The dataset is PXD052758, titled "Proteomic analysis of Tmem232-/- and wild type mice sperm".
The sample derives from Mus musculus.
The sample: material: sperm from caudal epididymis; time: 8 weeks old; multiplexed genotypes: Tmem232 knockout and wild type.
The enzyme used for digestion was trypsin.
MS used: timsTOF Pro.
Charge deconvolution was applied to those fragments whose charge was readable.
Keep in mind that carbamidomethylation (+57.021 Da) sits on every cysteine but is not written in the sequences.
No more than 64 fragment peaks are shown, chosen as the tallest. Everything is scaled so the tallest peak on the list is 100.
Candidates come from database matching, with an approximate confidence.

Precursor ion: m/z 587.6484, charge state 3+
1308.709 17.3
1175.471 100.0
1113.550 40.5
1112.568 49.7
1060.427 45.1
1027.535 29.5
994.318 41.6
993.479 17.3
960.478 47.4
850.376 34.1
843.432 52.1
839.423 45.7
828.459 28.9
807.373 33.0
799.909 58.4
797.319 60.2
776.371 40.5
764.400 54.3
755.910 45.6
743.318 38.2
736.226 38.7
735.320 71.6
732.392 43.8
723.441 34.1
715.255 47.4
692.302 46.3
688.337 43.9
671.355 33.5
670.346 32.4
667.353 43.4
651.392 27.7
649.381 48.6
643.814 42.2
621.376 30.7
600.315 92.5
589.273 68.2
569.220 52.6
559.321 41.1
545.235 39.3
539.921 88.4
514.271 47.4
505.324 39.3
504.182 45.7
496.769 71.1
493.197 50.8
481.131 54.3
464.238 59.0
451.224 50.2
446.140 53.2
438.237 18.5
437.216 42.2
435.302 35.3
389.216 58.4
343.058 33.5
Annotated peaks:
- y6+, 670.346
- y10+, 1112.568
- y13++, 755.910
- b5+, 649.381
- b8++, 496.769
- b13++, 764.400
Peptide call: LHWLVTQNVDALHSK
Match probability: 90%
Formula: C80H125N23O22 | Calculated monoisotopic mass: 1759.9370 Da | Mass error: -7.7 ppm | Share of listed intensity explained: 12% | Bond coverage: 5 of 14 | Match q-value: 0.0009 | Species: Mus musculus